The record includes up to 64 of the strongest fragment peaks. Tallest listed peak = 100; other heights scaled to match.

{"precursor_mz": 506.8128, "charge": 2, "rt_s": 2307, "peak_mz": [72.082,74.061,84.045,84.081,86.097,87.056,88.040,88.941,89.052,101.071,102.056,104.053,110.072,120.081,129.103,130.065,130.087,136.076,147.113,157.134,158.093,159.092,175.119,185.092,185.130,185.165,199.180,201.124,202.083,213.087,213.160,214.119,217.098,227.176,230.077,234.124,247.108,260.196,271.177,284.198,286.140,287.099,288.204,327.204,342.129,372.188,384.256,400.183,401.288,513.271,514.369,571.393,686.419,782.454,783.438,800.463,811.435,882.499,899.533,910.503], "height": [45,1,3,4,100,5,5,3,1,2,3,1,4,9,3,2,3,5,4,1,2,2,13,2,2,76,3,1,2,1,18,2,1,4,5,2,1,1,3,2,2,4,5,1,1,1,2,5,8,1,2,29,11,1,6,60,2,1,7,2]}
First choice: LVNDGLIIR
Reliability: 0.99
Runners-up: none found
Modifications: none
Chemical formula: C45H81N13O13
Share of listed intensity explained: 86%
Cleavages seen: 8 of 8
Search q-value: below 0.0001
Precursor neutral mass: 1011.611 Da
Order not fixed by the main ion series: none
Ions assigned:
- 72.08: immonium V
- 86.10: immonium L/I
- 87.06: immonium N
- 88.04: immonium D
- 158.09: y(1)-NH3
- 175.12: y(1)
- 185.17: a(2)
- 199.18: int LI-CO
- 202.08: int ND-CO
- 213.16: b(2)
- 214.12: int VN
- 227.18: int LI
- 230.08: int ND
- 271.18: y(2)-NH3
- 284.20: int GLI
- 286.14: int DGL
- 287.10: int NDG
- 288.20: y(2)
- 327.20: b(3)
- 400.18: int NDGL
- 401.29: y(3)
- 514.37: y(4)
- 571.39: y(5)
- 686.42: y(6)
- 782.45: y(7)-H2O
- 783.44: y(7)-NH3
- 800.46: y(7)
- 882.50: y(8)-NH3
- 899.53: y(8)

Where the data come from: Protein cleavage by trypsin. Fragmentation: HCD.